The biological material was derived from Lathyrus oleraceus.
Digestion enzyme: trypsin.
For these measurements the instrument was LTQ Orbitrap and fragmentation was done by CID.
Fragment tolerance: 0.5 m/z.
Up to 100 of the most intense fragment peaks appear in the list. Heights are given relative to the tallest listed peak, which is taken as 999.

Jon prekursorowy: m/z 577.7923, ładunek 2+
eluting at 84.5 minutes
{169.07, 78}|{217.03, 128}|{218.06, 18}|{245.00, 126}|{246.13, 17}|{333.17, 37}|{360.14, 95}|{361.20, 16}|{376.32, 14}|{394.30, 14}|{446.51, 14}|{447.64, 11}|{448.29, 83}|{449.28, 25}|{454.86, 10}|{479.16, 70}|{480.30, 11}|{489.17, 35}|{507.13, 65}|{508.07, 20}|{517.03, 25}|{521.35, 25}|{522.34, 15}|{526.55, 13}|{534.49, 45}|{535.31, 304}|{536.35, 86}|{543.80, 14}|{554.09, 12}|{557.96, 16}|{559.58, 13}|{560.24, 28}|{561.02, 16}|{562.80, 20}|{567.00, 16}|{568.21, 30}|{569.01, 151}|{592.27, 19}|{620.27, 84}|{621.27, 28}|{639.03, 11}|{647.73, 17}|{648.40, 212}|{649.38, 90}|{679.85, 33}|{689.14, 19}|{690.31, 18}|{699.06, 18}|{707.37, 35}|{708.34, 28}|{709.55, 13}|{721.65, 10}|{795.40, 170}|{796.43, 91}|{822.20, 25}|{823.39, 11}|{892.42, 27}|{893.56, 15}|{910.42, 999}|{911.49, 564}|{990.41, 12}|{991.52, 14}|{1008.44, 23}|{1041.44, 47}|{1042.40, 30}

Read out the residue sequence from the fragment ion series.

The 2+ precursor at m/z 577.7923 corresponds to a neutral mass of 1153.570 Da.

y ladder as read from the C-terminus, with water plus a proton (19.018) as the base:
y 333.17: +314.15 = maybe K/Q + W; order not shown
y 448.29: +115.12 = D
y 535.31: +87.02 = S
y 648.40: +113.09 = L/I
y 795.40: +147.00 = F
y 910.42: +115.02 = D
y 1041.44: +131.02 = M
Spacing between the final y ion and MH+: 113.14 = L/I

With a proton (1.007) as the starting point, the b ladder from the N-terminus reads:
b2 245.00: +243.99 = maybe D + E, or F + P, or L/I + M, or M(+15.99) + P; order not shown
b3 360.14: +115.14 = D
b4 507.13: +146.99 = F
b5 620.27: +113.14 = L/I
b6 707.37: +87.10 = S
b7 822.20: +114.83 = D
b 1008.44: +186.24 = maybe W, or A + D, or E + G, or S + V; order not shown
MH+ less water exceeds the last b ion by 128.13, corresponding to K/Q

Partial sequence: LMDFLSD[186.24](K/Q). Any L could be I.

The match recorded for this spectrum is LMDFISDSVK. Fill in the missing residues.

The gap of 186.24 is SV, calculated 186.100.
Total: 1153.569 Da calculated, 1153.570 Da from the precursor.

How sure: very strong, 99%
Explained peaks: a2 217.03, b2 245.00, y3 333.17, b3 360.14, b3 13C 361.20, y4 448.29, y4 13C 449.28, a4 479.16, b4-H2O 489.17, b4 507.13, b4 13C 508.07, y9++ 521.35, y5 535.31, y5 13C 536.35, parent-H2O++ 569.01, b5 620.27, b5 13C 621.27, y6 648.40, y6 13C 649.38, b6 707.37, y7 795.40, y7 13C 796.43, b7 822.20, b7 13C 823.39, y8-H2O 892.42, y8-H2O 13C 893.56, y8 910.42, y8 13C 911.49, b9 1008.44, y9 1041.44, y9 13C 1042.40